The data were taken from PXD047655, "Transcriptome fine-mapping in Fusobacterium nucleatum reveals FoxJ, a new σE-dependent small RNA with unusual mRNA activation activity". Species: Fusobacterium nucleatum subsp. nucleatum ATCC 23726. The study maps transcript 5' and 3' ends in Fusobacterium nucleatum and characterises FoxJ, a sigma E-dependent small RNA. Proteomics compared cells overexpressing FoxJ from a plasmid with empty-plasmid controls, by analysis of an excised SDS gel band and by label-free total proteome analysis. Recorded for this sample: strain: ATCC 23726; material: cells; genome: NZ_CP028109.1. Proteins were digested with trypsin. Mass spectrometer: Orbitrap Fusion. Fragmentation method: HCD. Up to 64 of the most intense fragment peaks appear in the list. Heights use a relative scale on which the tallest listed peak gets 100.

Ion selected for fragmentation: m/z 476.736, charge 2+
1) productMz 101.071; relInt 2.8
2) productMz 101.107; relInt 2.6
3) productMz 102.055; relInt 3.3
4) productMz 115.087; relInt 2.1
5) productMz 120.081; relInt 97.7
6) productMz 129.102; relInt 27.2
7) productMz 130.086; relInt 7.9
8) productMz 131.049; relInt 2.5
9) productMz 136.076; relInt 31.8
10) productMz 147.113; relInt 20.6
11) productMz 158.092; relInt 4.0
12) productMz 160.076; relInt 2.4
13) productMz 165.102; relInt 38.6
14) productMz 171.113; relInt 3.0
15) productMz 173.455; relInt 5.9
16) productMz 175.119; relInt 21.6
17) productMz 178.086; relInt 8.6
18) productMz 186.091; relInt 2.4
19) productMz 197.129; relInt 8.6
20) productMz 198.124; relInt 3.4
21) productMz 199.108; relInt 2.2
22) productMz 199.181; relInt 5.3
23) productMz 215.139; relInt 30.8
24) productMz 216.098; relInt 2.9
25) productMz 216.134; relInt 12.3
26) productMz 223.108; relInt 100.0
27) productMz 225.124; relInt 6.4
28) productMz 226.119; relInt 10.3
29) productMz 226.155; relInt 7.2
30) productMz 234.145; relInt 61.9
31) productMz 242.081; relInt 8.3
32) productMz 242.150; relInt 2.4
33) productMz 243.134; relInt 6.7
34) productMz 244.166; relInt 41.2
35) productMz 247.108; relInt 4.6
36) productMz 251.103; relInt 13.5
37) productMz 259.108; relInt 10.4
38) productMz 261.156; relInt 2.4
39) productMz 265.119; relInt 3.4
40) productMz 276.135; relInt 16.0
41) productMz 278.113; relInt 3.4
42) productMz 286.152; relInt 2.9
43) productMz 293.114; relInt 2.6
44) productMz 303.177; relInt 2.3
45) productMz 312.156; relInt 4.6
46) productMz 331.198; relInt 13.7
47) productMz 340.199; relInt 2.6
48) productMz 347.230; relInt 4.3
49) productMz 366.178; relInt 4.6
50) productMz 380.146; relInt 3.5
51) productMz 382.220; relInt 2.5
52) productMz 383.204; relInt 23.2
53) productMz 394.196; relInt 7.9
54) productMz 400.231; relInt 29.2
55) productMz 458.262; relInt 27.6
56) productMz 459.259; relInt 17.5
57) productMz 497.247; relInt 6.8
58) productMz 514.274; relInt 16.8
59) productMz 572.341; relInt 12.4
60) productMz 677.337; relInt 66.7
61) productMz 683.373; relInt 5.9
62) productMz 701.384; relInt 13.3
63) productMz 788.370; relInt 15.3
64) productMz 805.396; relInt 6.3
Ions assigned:
* 175.119 = y1 +R
* 303.177 = y2 +Q
* 400.231 = y3 +P
* 514.274 = y4 +N
* 677.337 = y5 +Y
* 805.396 = y6 +Q
* 276.135 = b2 +FQ
* 158.092 = y1-NH3
* 286.152 = y2-NH3
* 382.220 = y3-H2O
* 383.204 = y3-NH3
* 497.247 = y4-NH3
* 788.370 = y6-NH3
* 259.108 = b2-NH3
* 101.071 = immonium Q
* 120.081 = immonium F
* 136.076 = immonium Y
Proposed peptide: FQYNPQR
Estimated probability: 0.99
Mods: none
Calculated mass: 951.4563 Da
Bond coverage: 6 of 6
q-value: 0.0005
Order not fixed by the main ion series: none
Looks chimeric with: SYELGASPK (2+), giving y1 147.113, y2 244.166, b2 251.103, y3 331.198, b3 380.146, y5 459.259, y6 572.341, y7 701.384